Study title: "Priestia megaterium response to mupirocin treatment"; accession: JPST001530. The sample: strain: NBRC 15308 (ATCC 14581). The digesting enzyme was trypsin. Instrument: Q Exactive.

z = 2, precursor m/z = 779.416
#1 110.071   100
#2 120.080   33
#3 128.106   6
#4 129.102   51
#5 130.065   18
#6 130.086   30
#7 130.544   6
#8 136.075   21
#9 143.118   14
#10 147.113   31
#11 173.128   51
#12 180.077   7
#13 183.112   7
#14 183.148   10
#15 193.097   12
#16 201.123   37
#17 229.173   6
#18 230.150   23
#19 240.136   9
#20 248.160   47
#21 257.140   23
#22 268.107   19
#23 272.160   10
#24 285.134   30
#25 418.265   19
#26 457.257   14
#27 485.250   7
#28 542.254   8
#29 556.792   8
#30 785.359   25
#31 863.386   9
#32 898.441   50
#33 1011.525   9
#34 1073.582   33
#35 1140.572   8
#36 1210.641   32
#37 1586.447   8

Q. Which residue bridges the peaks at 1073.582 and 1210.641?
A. That is a gap of 137.059, so it matches histidine (H) (residue mass 137.059).

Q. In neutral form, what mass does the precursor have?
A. M = (m/z − 1.00728) × 2 = 1556.817 Da.

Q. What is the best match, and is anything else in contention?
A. SIFHGENIIEAVTK
Reliability: 0.99

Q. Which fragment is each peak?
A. H immonium at 110.071; F immonium at 120.080; y1-H2O at 129.102; y1-NH3 at 130.086; y1 at 147.113; a2 at 173.128; b2-H2O at 183.112; b2 at 201.123; y2-H2O at 230.150; y2 at 248.160; int(FH-CO) at 257.140; int(AVT) at 272.160; int(FH) at 285.134; y4 at 418.265; a4 at 457.257; b4 at 485.250; b7 at 785.359; b8 at 898.441; b9 at 1011.525; y10 at 1073.582; b10 at 1140.572; y11 at 1210.641